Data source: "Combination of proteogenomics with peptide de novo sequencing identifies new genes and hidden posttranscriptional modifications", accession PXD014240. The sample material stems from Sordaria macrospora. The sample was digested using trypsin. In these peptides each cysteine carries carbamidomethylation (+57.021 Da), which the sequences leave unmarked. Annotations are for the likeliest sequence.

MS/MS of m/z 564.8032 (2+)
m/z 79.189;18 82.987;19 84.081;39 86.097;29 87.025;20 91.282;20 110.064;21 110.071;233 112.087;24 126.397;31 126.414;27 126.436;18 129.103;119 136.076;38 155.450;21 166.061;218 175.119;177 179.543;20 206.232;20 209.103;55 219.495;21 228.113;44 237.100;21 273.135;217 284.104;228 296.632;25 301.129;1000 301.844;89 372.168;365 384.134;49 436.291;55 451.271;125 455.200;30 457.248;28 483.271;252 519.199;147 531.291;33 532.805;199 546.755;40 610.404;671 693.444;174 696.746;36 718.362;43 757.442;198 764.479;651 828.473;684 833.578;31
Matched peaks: {"y1 +R": 175.119, "y5": 610.404, "y6 +M(ox)": 757.442, "y7 +A": 828.473, "y8^2 +H": 483.271, "b2 +YH": 301.129, "b3 +A": 372.168, "b4 +M(ox)": 519.199, "y6-64": 693.444, "y7-64": 764.479, "y8-64^2": 451.271, "b4-64": 455.200, "a2": 273.135, "prec-64^2": 532.805, "HA internal": 209.103, "PPLK internal": 436.291, "Imm-K-17": 84.081, "Imm-L/I": 86.097, "Imm-H": 110.071, "Imm-R-17": 112.087, "Imm-Y": 136.076}
Suggested sequence: YHAM(ox)PPLKR
Estimated confidence: 0.99
PTMs: oxidation on M4 | Calculated monoisotopic mass: 1127.5910 Da | Error: +0.8 ppm | Share of listed intensity explained: 81% | Bonds covered: 5 of 8 | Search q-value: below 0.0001 | Protein match: Structural maintenance of chromosomes protein (SMACR_04013, A0A8S8ZMK8) | Measured neutral mass: 1127.592 Da